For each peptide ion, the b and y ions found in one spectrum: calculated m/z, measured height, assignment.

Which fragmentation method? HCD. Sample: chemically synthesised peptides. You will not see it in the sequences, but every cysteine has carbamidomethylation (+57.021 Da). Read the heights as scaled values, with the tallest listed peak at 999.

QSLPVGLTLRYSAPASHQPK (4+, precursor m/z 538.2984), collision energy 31
147.113	131	y1
216.098	143	b2
244.166	304	y2
255.145	34	y4++
298.661	77	y5++
329.182	129	b3
372.224	34	y3
382.706	664	y7++
485.928	43	y13+++
509.283	113	y4
523.623	28	y14+++
542.630	240	y15+++
575.653	85	y16+++
596.315	229	y5
608.004	999	y17+++
621.323	53	y11++
636.343	28	b18+++
645.699	54	y18+++
667.352	160	y6
677.865	218	y12++
728.389	284	y13++
764.405	287	y7
784.931	58	y14++
813.442	717	y15++
862.976	208	y16++
911.502	72	y17++

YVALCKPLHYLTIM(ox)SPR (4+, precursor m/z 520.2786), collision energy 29
175.119	93	y1
253.623	53	y4++
263.139	627	b2
272.172	195	y2
310.165	99	y5++
334.176	204	b3
359.204	668	y3
360.689	38	y6++
416.225	50	y10+++
447.260	46	b4
453.581	35	b11+++
487.264	65	b12+++
506.239	999	y4
541.794	187	b9++
544.618	127	y13+++
567.292	98	y9++
582.313	150	y14+++
605.992	900	y15+++
619.323	245	y5
623.326	166	b10++
623.834	106	y10++
639.015	241	y16+++
672.361	209	y11++
679.868	155	b11++
720.371	559	y6
730.392	330	b12++
736.408	167	y12++
816.423	430	y13++
833.455	218	y7
872.966	61	y14++
908.484	74	y15++
996.518	187	y8
1082.582	42	b9

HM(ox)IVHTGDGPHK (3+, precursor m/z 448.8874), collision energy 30
147.113	999	y1
317.660	266	b5++
424.704	196	y8++
438.246	502	y4
482.719	274	b9++
497.254	605	b4
599.775	235	b11++
604.298	146	y11++
610.294	506	y6
711.342	650	y7

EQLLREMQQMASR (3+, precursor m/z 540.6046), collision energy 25
175.119	36	y1
232.618	24	y4++
258.108	136	b2
262.151	36	y2
296.647	52	y5++
333.188	412	y3
360.677	33	y6++
371.193	30	b3
464.229	475	y4
514.763	27	b8++
568.769	536	y9++
592.287	599	y5
625.311	622	y10++
681.853	999	y11++
720.346	210	y6
745.882	27	y12++
851.386	27	y7

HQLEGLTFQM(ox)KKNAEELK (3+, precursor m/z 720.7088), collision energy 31
147.113	525	y1
260.197	465	y2
266.125	999	b2
379.209	165	b3
389.239	129	y3
390.206	31	b7++
480.280	58	y8++
508.251	155	b4
518.282	67	y4
553.797	61	y9++
565.273	88	b5
589.319	74	y5
617.827	36	y10++
678.357	239	b6
691.361	129	y11++
703.362	296	y6
729.382	60	b12++
741.885	149	y12++
779.405	177	b7
786.404	97	b13++
798.427	46	y13++
826.937	140	y14++
831.457	213	y7
886.443	64	b15++
891.459	228	y15++
926.473	96	b8
948.001	649	y16++
950.965	140	b16++
959.552	132	y8
1007.507	83	b17++
1012.030	234	y17++
1054.532	71	b9
1106.587	67	y9
1201.567	43	b10
1234.646	33	y10
1381.714	35	y11
1482.762	31	y12

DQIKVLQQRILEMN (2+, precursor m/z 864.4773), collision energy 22
133.061	210	y1
244.093	346	b2
357.177	242	b3
584.340	404	b5
668.409	560	b11++
686.392	455	y11++
732.930	905	b12++
798.451	999	b13++
806.964	695	y13++
1031.530	201	y8
1144.614	232	y9

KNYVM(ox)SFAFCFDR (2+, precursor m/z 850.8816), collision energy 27
175.119	654	y1
243.145	272	b2
290.146	102	y2
406.208	330	b3
437.214	138	y3
505.277	390	b4
597.245	310	y4
652.312	177	b5
739.344	88	b6
744.313	368	y5
786.834	216	y12++
815.350	632	y6
886.413	150	b7
957.450	111	b8
962.419	427	y7
1049.451	995	y8
1196.486	999	y9
1295.555	569	y10
1458.618	541	y11
1526.644	168	b12
1572.661	454	y12

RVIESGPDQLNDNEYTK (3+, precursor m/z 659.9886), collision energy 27
147.113	99	y1
248.160	130	y2
256.177	18	b2
369.261	224	b3
370.208	24	b7++
411.224	136	y3
427.722	136	b8++
491.751	121	b9++
498.303	296	b4
498.735	33	y8++
540.266	38	y4
548.293	159	b10++
585.336	195	b5
642.357	746	b6
654.309	187	y5
668.804	60	y11++
769.336	229	y6
784.371	24	b14++
854.437	303	b8
865.903	93	b15++
883.379	999	y7
982.495	565	b9
996.463	342	y8
1095.579	94	b10
1124.522	53	y9
1239.549	29	y10

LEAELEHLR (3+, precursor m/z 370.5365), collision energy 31
175.119	619	y1
213.135	138	y3++
243.134	295	b2
277.656	69	y4++
288.203	367	y2
314.171	135	b3
334.198	365	y5++
398.719	197	y6++
425.262	933	y3
434.238	401	y7++
443.214	43	b4
498.759	68	y8++
554.305	999	y4
667.389	938	y5
796.431	394	y6
867.468	71	y7

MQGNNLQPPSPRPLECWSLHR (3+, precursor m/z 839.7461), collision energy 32
175.119	245	y1
260.106	126	b2
312.178	23	y2
317.128	36	b3
599.295	23	y9++
658.298	33	b6
725.872	43	y11++
817.915	65	y13++
866.441	999	y14++
930.470	175	y15++
987.012	99	y16++
1044.034	72	y17++
1101.055	24	y18++
1129.566	304	y19++
1193.595	24	y20++
1197.583	48	y9

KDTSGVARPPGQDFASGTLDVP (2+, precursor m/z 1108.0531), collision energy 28
116.071	19	y1
588.299	44	b6
659.336	38	b7
764.381	58	b15++
807.897	29	b16++
815.437	131	b8
836.408	52	b17++
886.932	158	b18++
943.474	145	b19++
1000.987	927	b20++
1050.521	999	b21++
1309.650	39	b13